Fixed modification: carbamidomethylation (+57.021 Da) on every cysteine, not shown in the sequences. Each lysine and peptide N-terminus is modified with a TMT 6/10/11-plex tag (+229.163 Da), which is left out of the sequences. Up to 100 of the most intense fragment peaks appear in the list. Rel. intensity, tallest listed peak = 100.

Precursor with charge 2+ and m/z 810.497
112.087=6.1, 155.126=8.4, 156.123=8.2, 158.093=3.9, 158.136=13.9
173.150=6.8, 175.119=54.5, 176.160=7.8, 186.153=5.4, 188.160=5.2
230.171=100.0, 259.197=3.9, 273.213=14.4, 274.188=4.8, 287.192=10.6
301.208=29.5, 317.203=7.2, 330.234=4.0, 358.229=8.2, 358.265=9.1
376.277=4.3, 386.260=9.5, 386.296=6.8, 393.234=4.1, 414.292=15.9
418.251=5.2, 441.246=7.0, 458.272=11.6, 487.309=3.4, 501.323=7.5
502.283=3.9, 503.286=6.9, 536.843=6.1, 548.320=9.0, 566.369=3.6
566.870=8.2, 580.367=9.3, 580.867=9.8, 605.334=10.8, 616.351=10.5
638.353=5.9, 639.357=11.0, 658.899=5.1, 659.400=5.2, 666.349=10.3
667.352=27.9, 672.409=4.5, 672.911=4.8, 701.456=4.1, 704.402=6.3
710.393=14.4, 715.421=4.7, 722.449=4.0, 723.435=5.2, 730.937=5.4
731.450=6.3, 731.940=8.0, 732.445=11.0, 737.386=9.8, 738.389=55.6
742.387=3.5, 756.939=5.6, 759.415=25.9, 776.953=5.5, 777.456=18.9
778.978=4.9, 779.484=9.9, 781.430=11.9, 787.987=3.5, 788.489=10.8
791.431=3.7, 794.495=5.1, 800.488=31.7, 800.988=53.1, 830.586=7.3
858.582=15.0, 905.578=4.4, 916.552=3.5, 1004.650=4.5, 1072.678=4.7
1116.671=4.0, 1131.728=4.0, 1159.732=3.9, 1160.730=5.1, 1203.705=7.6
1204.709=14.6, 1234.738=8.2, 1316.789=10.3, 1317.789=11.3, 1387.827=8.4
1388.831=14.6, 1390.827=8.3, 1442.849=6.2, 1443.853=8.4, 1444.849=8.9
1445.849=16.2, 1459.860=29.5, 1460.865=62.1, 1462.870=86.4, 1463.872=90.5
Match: GVTEVKPYLR (fairly high)
Intensity explained: 22%
Cleavages seen: 7 of 9
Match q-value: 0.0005
Precursor neutral mass: 1618.979 Da
Residues the ladder does not order: P7-L9
Matched peaks:
- R-NH3 immonium, 112.087
- y1-NH3, 158.093
- y1, 175.119
- whole tag, 230.171
- a1, 259.197
- b1, 287.192
- a2, 358.265
- b2, 386.260
- b3, 487.309
- b6^2, 536.843
- y4, 548.320
- b4, 616.351
- y9-NH3^2, 658.899
- y9-NH3^2 M+1, 659.400
- b5, 715.421
- y5, 905.578
- y6, 1004.650
- b6, 1072.678
- y7-NH3, 1116.671
- y8, 1234.738
- y9-NH3, 1316.789
- y9-NH3 M+1, 1317.789

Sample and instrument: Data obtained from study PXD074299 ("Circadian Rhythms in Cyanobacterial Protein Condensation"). Species sampled: Synechococcus elongatus PCC 7942 = FACHB-805. Sample details: strain: PCC 7942; time: dusk; extract: insoluble pellet fraction. Protease for the digest: trypsin. Run on Orbitrap Fusion Lumos, fragmented with HCD.